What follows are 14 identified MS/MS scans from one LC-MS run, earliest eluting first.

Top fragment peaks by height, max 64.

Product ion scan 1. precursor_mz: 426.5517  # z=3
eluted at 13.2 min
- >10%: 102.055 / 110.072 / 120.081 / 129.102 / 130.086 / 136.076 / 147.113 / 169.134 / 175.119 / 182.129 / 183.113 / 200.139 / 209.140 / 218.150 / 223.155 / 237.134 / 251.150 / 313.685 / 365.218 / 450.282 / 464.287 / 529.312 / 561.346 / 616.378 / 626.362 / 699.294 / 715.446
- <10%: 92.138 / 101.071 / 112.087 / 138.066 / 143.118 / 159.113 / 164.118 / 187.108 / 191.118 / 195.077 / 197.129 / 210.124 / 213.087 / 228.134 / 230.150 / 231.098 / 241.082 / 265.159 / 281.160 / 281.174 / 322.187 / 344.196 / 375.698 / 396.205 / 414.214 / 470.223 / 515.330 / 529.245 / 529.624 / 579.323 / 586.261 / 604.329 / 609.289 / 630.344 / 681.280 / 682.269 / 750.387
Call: HIYNGNEFRK - near certain
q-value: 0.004
Annotated peaks:
102.055  imm. E
110.072  imm. H
112.087  imm. R-NH3
120.081  imm. F
129.102  y1-H2O
130.086  y1-NH3
136.076  imm. Y
147.113  y1
223.155  a2
251.150  b2
281.160  y4-H2O(2+)
375.698  y6(2+)
396.205  b3-H2O
414.214  b3
450.282  y3
579.323  y4
750.387  y6

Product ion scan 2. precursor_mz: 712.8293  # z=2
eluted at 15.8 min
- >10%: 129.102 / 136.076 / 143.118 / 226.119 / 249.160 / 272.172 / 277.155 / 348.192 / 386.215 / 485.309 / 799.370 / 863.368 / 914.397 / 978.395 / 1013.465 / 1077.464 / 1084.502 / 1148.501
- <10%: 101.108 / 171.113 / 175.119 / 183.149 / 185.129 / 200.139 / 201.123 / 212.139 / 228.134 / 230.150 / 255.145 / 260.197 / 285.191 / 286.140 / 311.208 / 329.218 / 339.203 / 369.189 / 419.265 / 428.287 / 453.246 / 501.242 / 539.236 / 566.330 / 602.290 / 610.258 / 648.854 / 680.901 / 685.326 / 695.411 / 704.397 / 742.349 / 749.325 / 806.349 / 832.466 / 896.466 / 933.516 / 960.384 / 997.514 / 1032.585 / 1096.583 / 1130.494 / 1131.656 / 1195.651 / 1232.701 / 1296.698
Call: YIAVDGGM[Oxidation]TDNPR - near certain
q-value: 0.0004
Annotated peaks:
136.076  imm. Y
143.118  int. AV-CO
171.113  int. AV
175.119  y1
185.129  int. IA
249.160  a2
255.145  y2-NH3
272.172  y2
277.155  b2
286.140  int. AVD
348.192  b3
369.189  y3-NH3
386.215  y3
501.242  y4
539.236  y10(2+)
602.290  y5
685.326  y6-CH4SO
742.349  y7-CH4SO
749.325  y6
799.370  y8-CH4SO
806.349  y7
863.368  y8
914.397  y9-CH4SO
960.384  y9-H2O
978.395  y9
1013.465  y10-CH4SO
1077.464  y10
1084.502  y11-CH4SO
1130.494  y11-H2O
1148.501  y11
Probably mixed in: KTVVTGIEM[Oxidation]FRK, 2+, precursor 712.90. Ions: b2 230.150, b3 329.218, b4 428.287, y7 896.466, y8 997.514, y9 1096.583, y10 1195.651, y11 1296.698

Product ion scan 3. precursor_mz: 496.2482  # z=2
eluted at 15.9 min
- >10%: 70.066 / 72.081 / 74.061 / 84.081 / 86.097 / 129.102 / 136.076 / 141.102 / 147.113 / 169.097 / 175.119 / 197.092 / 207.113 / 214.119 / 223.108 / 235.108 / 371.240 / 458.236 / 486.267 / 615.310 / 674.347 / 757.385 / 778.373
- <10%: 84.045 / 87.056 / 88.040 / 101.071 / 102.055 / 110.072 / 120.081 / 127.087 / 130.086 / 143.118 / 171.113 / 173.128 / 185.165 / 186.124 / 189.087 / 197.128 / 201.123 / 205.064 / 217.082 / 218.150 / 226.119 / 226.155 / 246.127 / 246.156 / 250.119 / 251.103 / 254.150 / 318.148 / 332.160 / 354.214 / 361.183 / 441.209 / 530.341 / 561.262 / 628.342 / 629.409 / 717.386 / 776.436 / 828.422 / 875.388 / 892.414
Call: VNYEDPVR - near certain
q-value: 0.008
Annotated peaks:
70.066  imm. P
72.081  imm. V
84.045  imm. E-H2O
87.056  imm. N
88.040  imm. D
102.055  imm. E
136.076  imm. Y
175.119  y1
186.124  a2
197.092  b2-NH3
197.128  int. PV
214.119  b2
354.214  y3-NH3
371.240  y3
486.267  y4
615.310  y5
778.373  y6
875.388  y7-NH3
892.414  y7

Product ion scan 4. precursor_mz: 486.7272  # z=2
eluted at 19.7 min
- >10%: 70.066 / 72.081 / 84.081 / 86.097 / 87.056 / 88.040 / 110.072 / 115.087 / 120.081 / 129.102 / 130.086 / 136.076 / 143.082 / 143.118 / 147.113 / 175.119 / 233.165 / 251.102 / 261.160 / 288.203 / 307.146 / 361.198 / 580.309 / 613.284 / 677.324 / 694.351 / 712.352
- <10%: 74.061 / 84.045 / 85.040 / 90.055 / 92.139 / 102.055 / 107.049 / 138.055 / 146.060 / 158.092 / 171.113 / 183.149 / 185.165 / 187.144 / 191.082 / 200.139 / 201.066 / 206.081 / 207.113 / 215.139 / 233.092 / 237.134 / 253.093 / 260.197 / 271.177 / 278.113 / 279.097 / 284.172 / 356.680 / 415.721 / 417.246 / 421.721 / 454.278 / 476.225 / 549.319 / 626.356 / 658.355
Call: DYNYELR - near certain
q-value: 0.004
Annotated peaks:
84.045  imm. E-H2O
86.097  imm. L/I
87.056  imm. N
88.040  a1
102.055  imm. E
136.076  imm. Y
158.092  y1-NH3
175.119  y1
251.102  a2
271.177  y2-NH3
278.113  int. YN
279.097  b2
288.203  y2
417.246  y3
580.309  y4
677.324  y5-NH3
694.351  y5

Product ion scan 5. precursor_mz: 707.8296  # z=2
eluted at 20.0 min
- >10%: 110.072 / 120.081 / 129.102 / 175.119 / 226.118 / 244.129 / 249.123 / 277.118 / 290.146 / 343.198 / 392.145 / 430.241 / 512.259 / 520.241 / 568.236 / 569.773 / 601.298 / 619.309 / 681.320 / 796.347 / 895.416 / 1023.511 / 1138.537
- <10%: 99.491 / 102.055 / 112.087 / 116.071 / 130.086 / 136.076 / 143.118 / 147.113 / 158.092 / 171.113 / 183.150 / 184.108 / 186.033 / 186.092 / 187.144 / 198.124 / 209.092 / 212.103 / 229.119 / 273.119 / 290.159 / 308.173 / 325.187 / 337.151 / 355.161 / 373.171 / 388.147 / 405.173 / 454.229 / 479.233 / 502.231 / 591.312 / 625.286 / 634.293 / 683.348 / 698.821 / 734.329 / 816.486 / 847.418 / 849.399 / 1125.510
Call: FEDKVDLYDDR - near certain
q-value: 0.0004
Annotated peaks:
102.055  imm. E
112.087  imm. R-NH3
120.081  imm. F
136.076  imm. Y
158.092  y1-NH3
175.119  y1
229.119  int. DL
244.129  int. DK
249.123  a2
273.119  y2-NH3
277.118  b2
290.146  y2
343.198  int. DKV
355.161  int. EDK-H2O
373.171  int. EDK
388.147  y3-NH3
392.145  b3
405.173  y3
502.231  b4-H2O
512.259  y8(2+)
520.241  b4
568.236  y4
569.773  y9(2+)
591.312  a5
601.298  b5-H2O
619.309  b5
625.286  y10-H2O(2+)
634.293  y10(2+)
681.320  y5
698.821  parent-H2O(2+)
734.329  b6
796.347  y6
847.418  b7
895.416  y7
1023.511  y8
1125.510  b9
1138.537  y9

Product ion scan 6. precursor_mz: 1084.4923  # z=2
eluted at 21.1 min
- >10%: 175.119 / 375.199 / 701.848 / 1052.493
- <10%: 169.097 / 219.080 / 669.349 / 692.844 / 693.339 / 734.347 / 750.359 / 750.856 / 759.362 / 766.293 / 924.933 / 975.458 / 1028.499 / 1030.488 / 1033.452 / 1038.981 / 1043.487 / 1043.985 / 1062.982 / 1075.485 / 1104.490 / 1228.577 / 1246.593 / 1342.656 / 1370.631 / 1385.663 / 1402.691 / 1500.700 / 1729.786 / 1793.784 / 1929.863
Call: AM[Oxidation]TTTEDPALAC[Carbamidomethyl]RPFDAER - very likely
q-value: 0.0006
Annotated peaks:
169.097  int. PA
175.119  y1
219.080  b2
375.199  y3
669.349  int. PALAC[Carbamidomethyl]R
692.844  y12-H2O(2+)
693.339  y12-NH3(2+)
701.848  y12(2+)
734.347  y6
750.359  y13-H2O(2+)
750.856  y13-NH3(2+)
759.362  y13(2+)
766.293  b7
924.933  y16(2+)
975.458  y17(2+)
1033.452  y8-NH3
1052.493  parent-CH4SO(2+)
1075.485  parent-H2O(2+)
1104.490  y9-NH3
1370.631  b13-CH4SO
1385.663  y12-NH3
1402.691  y12
1500.700  y13-NH3
1729.786  y15-H2O
1793.784  b16
1929.863  b18-CH4SO

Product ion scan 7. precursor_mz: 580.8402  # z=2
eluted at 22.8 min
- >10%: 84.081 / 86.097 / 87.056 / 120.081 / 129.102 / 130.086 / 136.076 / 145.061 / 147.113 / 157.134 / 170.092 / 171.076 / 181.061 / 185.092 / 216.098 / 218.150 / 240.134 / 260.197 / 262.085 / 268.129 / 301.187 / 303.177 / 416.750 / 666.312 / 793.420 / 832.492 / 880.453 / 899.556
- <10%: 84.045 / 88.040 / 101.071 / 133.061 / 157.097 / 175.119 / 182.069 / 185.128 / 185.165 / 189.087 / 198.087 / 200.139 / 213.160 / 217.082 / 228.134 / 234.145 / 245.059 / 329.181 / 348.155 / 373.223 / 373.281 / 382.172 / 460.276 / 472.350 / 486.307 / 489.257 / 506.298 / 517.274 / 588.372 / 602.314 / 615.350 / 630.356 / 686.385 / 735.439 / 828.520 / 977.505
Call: SGALPFKLEAK - near certain
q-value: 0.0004
Annotated peaks:
84.045  imm. E-H2O
84.081  imm. K-NH3
86.097  imm. L/I
120.081  imm. F
129.102  y1-H2O
130.086  y1-NH3
145.061  b2
147.113  y1
157.134  int. AL-CO
185.128  int. AL
198.087  b3-H2O
200.139  y2-H2O
216.098  b3
218.150  y2
301.187  a4
329.181  b4
373.223  int. PFK
416.750  y7(2+)
460.276  y4
486.307  int. LPFK
588.372  y5
615.350  int. PFKLE
686.385  int. PFKLEA
735.439  y6
832.492  y7

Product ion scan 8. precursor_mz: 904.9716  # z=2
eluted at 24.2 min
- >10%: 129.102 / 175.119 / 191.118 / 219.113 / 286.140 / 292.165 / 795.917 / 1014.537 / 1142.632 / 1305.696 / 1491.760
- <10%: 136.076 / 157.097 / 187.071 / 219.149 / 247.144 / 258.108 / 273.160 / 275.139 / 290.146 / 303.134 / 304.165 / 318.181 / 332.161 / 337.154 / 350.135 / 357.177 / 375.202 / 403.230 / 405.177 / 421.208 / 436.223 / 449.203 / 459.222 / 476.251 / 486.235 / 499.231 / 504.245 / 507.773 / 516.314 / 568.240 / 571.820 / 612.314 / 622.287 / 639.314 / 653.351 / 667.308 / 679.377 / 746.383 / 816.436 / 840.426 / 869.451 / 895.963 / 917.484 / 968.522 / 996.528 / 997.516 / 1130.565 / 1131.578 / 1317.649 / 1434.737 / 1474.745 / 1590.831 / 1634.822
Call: AFVGEYKPTHYLLDR - near certain
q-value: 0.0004
Annotated peaks:
129.102  int. VG-CO
136.076  imm. Y
157.097  int. VG
175.119  y1
187.071  int. GE
191.118  a2
219.113  b2
219.149  int. FV-CO
247.144  int. FV
286.140  int. VGE
290.146  y2
292.165  int. YK
304.165  int. FVG
318.181  b3
350.135  int. GEY
375.202  b4
403.230  y3
421.208  int. EYK
449.203  int. VGEY
476.251  a5
486.235  b5-H2O
499.231  int. PTHY
504.245  b5
507.773  y8(2+)
516.314  y4
571.820  y9(2+)
612.314  int. PTHYL
639.314  a6
653.351  y10(2+)
667.308  b6
679.377  y5
746.383  y12(2+)
795.917  y13(2+)
816.436  y6
869.451  y14(2+)
895.963  parent-H2O(2+)
917.484  y7
996.528  y8-H2O
997.516  y8-NH3
1014.537  y8
1130.565  b10
1142.632  y9
1305.696  y10
1434.737  y11
1474.745  y12-NH3
1491.760  y12
1590.831  y13
1634.822  b14

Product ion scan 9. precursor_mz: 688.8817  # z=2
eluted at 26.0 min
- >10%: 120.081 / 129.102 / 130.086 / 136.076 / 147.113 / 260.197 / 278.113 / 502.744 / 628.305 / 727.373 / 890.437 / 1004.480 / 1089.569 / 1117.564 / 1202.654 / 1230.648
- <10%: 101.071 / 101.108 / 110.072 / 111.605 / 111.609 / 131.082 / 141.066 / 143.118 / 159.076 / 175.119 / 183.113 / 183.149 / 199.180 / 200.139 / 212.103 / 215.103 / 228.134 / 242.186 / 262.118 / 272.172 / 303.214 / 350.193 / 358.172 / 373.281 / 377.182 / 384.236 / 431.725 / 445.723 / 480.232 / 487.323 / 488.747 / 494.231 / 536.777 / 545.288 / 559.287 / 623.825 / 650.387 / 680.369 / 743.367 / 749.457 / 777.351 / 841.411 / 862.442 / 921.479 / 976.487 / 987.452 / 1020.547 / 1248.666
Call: LNREDVYNILK - near certain
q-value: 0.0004
Annotated peaks:
101.108  imm. K
129.102  y1-H2O
130.086  y1-NH3
136.076  imm. Y
147.113  y1
200.139  a2
215.103  int. DV
228.134  b2
242.186  y2-H2O
260.197  y2
278.113  int. YN
373.281  y3
377.182  int. VYN
384.236  b3
445.723  b7(2+)
487.323  y4
494.231  b8-NH3(2+)
502.744  b8(2+)
559.287  b9(2+)
623.825  y10-NH3(2+)
628.305  b5
650.387  y5
680.369  parent-NH3(2+)
727.373  b6
749.457  y6
862.442  a7
890.437  b7
976.487  a8
987.452  b8-NH3
1004.480  b8
1089.569  a9
1117.564  b9
1202.654  a10
1230.648  b10

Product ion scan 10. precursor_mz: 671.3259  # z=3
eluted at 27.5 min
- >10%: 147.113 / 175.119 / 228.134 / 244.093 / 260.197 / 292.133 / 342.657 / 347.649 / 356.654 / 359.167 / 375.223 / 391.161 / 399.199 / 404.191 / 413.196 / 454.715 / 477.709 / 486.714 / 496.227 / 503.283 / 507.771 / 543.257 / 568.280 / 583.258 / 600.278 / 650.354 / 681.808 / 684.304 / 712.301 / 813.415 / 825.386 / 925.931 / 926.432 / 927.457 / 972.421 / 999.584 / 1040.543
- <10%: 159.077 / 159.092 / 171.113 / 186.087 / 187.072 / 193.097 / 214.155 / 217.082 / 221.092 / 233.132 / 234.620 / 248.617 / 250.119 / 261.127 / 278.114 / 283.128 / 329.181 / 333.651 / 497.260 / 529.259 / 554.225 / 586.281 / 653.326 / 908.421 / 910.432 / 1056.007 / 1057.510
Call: SRDHSELM[Oxidation]LNYFGADIK - near certain
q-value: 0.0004
Annotated peaks:
147.113  y1
159.077  int. AD-CO
187.072  int. AD
217.082  int. SE
228.134  int. LN
233.132  int. LM[Oxidation]-CO
244.093  int. GAD
248.617  b4(2+)
250.119  int. NY-CO
260.197  y2
261.127  int. LM[Oxidation]
278.114  int. NY
283.128  b5-H2O(2+)
292.133  b5(2+)
347.649  b6-H2O(2+)
356.654  b6(2+)
359.167  b3
375.223  y3
391.161  int. FGAD
404.191  b7-H2O(2+)
413.196  b7(2+)
477.709  b8-H2O(2+)
486.714  b8(2+)
496.227  b4
503.283  y5
543.257  b9(2+)
583.258  b5
600.278  b10(2+)
650.354  y6
681.808  b11(2+)
684.304  a6
712.301  b6
813.415  y7
825.386  b7
908.421  b8-CH4SO
910.432  y8-NH3
927.457  y8
972.421  b8
1040.543  y9

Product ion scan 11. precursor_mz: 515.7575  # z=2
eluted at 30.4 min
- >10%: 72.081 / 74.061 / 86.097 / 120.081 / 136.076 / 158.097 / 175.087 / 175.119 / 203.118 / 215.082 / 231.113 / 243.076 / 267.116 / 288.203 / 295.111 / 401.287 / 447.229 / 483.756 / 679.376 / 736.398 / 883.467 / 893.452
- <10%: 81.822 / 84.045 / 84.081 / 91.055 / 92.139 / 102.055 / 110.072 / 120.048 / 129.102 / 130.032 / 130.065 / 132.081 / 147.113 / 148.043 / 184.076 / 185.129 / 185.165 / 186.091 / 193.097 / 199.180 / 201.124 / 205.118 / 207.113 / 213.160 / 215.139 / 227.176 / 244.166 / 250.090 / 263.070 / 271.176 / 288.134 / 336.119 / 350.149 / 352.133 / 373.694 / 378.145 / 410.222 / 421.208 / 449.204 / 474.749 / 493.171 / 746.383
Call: M[Oxidation]FGYDIIR - near certain
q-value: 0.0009
Annotated peaks:
86.097  imm. L/I
120.048  a1
120.081  imm. F
136.076  imm. Y
175.119  y1
199.180  int. II-CO
227.176  int. II
231.113  b2-CH4SO
267.116  a2
271.176  y2-NH3
288.134  b3-CH4SO
288.203  y2
295.111  b2
336.119  int. GYD
352.133  b3
401.287  y3
449.204  int. GYDI
483.756  parent-CH4SO(2+)
679.376  y5
736.398  y6
883.467  y7

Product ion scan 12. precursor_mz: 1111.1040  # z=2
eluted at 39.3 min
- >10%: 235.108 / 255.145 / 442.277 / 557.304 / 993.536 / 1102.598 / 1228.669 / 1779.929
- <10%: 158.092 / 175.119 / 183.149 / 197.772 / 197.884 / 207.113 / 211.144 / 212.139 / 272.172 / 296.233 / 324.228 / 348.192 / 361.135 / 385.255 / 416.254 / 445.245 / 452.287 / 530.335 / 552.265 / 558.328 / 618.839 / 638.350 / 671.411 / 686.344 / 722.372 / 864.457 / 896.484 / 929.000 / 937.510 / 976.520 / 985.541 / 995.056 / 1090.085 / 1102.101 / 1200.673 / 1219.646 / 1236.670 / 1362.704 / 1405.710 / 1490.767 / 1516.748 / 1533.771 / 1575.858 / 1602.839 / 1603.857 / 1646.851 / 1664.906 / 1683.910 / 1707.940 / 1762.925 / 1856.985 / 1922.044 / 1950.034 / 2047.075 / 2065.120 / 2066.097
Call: YALPLIQGESRPPIEDGLPR - near certain
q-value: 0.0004
Annotated peaks:
158.092  y1-NH3
175.119  y1
183.149  int. LP-CO
207.113  a2
211.144  int. LP
235.108  b2
255.145  y2-NH3
272.172  y2
324.228  int. LPL
348.192  b3
385.255  y3
442.277  y4
445.245  b4
452.287  int. PLIQ
530.335  a5
552.265  int. PPIED
557.304  y5
558.328  b5
618.839  y11(2+)
638.350  int. PLIQGE
671.411  b6
686.344  y6
896.484  y8
929.000  y17-NH3(2+)
937.510  y17(2+)
985.541  b9
993.536  y9
1102.101  parent-H2O(2+)
1102.598  parent-NH3(2+)
1200.673  a11
1219.646  y11-NH3
1228.669  b11
1236.670  y11
1405.710  y13-NH3
1533.771  y14-NH3
1646.851  y15-NH3
1664.906  b15
1779.929  b16
1856.985  y17-NH3
1922.044  a18
1950.034  b18
2047.075  b19

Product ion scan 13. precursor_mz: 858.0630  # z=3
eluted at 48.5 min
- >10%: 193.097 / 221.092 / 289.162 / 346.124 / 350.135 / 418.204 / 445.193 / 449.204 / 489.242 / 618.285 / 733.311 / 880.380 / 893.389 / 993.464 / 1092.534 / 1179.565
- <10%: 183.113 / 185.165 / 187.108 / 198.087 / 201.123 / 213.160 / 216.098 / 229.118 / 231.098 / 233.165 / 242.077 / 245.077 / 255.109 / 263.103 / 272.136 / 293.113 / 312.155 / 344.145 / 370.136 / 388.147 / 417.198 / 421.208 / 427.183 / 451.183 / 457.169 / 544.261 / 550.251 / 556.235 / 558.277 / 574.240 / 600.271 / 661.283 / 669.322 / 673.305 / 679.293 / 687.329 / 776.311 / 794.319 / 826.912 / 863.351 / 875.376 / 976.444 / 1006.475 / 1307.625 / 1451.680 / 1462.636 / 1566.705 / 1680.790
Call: GYEVTEDVIDGSQSVIFDEAENR - near certain
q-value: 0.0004
Annotated peaks:
183.113  int. VT-H2O
185.165  int. VI-CO
187.108  int. SV
193.097  a2
198.087  int. SQ-H2O
201.123  int. VT
213.160  int. VI
216.098  int. SQ
221.092  b2
229.118  int. EV
231.098  int. TE
245.077  int. ED
263.103  int. FD
272.136  y2-NH3
289.162  y2
293.113  int. YE
344.145  int. EDV
346.124  int. TED
350.135  b3
388.147  int. DGSQ
418.204  y3
421.208  a4
445.193  int. VTED
449.204  b4
489.242  y4
550.251  b5
600.271  y5-H2O
618.285  y5
661.283  b6-H2O
679.293  b6
733.311  y6
776.311  b7-H2O
794.319  b7
863.351  y7-NH3
875.376  b8-H2O
880.380  y7
893.389  b8
976.444  y8-NH3
993.464  y8
1006.475  b9
1092.534  y9
1179.565  y10
1307.625  y11
1451.680  y13
1462.636  b14-H2O
1566.705  y14

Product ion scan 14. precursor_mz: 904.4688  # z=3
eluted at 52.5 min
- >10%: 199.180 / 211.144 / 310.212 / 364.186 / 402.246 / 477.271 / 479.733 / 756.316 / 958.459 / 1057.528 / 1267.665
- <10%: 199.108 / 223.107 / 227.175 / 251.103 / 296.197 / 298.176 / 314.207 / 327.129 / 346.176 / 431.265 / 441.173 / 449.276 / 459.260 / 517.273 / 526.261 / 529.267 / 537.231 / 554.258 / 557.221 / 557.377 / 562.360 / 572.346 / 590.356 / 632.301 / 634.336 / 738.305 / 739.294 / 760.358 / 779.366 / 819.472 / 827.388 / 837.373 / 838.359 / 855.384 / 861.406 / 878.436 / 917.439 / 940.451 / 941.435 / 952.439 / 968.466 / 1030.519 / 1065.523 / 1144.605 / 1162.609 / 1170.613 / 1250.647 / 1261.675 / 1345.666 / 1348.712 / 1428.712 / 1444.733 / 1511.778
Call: LISYLPDNNLSDVPIVPTQDDINR - near certain
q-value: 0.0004
Annotated peaks:
199.108  int. PT
199.180  a2
211.144  int. LP
223.107  int. SY-CO
227.175  b2
251.103  int. SY
296.197  b3-H2O
298.176  int. VPT
310.212  int. VPI
314.207  b3
327.129  int. PDN
346.176  int. ISY-H2O
364.186  int. ISY
402.246  y3
441.173  int. PDNN
449.276  a4
459.260  b4-H2O
477.271  b4
479.733  y8(2+)
517.273  y4
529.267  y9(2+)
554.258  int. PDNNL
557.221  int. PTQDD
562.360  a5
572.346  b5-H2O
590.356  b5
632.301  y5
634.336  y11(2+)
760.358  y6
861.406  y7
940.451  y8-H2O
941.435  y8-NH3
958.459  y8
1030.519  b9
1057.528  y9
1170.613  y10
1250.647  y11-NH3
1267.665  y11
1345.666  b12
1348.712  y12-H2O
1444.733  b13

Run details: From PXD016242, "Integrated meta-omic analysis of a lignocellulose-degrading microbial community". The sample: organism: SEM1b microbial consortium (Ruminiclostridium thermocellum, Coprothermobacter proteolyticus, Methanothermobacter thermautotrophicus and others); material: cells from culture; medium: spruce cellulose medium; time: 38 h. Digestion was done with trypsin. Instrument: Q Exactive (fragmentation by HCD).